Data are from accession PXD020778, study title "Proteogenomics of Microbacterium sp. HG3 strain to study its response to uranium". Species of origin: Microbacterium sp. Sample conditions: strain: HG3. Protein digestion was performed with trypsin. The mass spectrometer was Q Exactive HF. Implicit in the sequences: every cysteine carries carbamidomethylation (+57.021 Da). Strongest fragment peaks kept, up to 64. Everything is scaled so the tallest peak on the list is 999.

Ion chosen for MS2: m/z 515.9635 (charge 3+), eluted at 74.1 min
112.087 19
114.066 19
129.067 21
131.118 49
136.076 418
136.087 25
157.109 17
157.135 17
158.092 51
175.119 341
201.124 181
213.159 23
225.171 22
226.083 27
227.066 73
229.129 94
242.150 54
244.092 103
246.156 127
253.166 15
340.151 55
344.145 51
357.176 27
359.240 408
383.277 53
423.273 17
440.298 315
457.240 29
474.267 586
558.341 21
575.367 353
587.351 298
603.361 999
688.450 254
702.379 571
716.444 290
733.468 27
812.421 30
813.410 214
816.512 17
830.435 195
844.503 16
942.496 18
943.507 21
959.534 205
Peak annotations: b5 (603.361) | y4 (474.267) | y6 (702.379) | imm Y (136.076) | y3 (359.240) | a5 (575.367) | y1 (175.119) | b4 (440.298) | y5 (587.351) | b6 (716.444) | a6 (688.450) | y7-NH3 (813.410) | b8 (959.534) | y7 (830.435) | y2 (246.156) | int QD (244.092) | y2-NH3 (229.129) | int LQ (242.150) | b3 (383.277) | y1-NH3 (158.092) | int DID (344.145) | y7-H2O (812.421) | y4-NH3 (457.240) | int LQD (357.176) | b8-NH3 M+1 (943.507) | imm R-NH3 (112.087) | b8-NH3 (942.496) | b4-NH3 (423.273) | a7 (816.512) | y1-H2O (157.109) | b7 (844.503) | b2-NH3 (253.166)
Match: RLLGYLQDIDIAR
Est. probability: 0.99
Formula: C69H116N20O20 | Monoisotopic mass: 1544.8675 Da | Bond coverage: 10 of 12 | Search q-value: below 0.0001 | Measured neutral mass: 1544.869 Da